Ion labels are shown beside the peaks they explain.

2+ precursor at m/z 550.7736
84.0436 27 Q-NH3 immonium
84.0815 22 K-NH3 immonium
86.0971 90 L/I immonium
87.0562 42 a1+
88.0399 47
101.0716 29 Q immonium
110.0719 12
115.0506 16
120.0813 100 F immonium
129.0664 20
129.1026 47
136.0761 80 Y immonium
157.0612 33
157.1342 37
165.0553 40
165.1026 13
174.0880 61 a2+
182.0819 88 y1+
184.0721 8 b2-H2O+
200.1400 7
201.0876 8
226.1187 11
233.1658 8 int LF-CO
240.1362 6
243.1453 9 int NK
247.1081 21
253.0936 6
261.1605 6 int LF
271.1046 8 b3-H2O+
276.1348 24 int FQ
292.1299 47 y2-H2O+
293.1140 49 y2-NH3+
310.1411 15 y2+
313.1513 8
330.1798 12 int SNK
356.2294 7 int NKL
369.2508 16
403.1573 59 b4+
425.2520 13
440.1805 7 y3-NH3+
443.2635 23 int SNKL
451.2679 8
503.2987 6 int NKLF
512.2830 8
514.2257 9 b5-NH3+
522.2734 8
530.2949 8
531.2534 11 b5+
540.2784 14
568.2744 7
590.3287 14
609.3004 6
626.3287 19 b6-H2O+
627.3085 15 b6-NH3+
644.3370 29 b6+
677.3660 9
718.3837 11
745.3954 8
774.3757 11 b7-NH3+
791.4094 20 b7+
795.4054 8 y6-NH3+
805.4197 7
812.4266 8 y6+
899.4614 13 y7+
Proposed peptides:
1. NSSNKLFQY | firm
PTMs: none
Calculated monoisotopic mass: 1099.5298 Da
Precursor error: +2.6 ppm
Bond coverage: 7 of 8
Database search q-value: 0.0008
From protein: Myocyte-specific enhancer factor 2A (MEF2A, Q02078)
Residues the ladder does not order: N1-S2

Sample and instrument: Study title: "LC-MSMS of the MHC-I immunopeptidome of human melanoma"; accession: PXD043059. The sample material stems from Homo sapiens. Recorded for this sample: extract: MHC class I immunoprecipitated peptides. The peptides were measured without protease digestion. Instrument used: orbitrap.